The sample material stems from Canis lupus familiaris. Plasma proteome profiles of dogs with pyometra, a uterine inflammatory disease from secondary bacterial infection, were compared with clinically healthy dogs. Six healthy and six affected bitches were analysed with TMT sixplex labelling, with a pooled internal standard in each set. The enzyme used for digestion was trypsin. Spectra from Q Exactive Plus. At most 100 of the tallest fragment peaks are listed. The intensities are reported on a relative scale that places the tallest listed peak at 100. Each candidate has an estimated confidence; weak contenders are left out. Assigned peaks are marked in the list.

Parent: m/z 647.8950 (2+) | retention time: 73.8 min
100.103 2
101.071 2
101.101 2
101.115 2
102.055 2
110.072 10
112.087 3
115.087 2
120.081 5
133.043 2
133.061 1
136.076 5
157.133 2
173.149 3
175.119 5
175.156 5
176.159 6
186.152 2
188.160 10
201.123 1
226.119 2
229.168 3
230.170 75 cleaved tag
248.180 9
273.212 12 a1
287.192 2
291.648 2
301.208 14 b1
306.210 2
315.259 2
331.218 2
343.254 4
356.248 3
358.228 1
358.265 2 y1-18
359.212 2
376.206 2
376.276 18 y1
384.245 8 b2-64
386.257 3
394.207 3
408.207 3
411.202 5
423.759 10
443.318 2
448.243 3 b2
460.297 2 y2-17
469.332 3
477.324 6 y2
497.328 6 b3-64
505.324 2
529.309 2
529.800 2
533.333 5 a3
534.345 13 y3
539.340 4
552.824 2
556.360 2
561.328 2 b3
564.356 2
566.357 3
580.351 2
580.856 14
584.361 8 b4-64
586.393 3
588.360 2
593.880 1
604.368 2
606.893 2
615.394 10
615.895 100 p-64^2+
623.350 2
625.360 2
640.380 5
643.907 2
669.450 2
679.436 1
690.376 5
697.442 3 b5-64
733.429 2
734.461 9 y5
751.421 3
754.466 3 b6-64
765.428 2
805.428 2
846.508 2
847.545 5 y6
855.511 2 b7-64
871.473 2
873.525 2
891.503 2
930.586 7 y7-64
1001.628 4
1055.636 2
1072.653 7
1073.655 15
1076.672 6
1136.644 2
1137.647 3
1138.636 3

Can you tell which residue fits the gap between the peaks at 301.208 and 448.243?
Observed difference: 147.035. Matching residue: methionine (M) with oxidation. Residue mass: 147.035.

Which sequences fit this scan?
1. [TMT6plex]-AM[Oxidation]LSLGTK[TMT6plex]: 0.99

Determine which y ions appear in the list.
y1, y2, y3, y5 and y6.

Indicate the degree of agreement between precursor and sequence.
Error in ppm: +1.7 (calculated m/z 647.8939).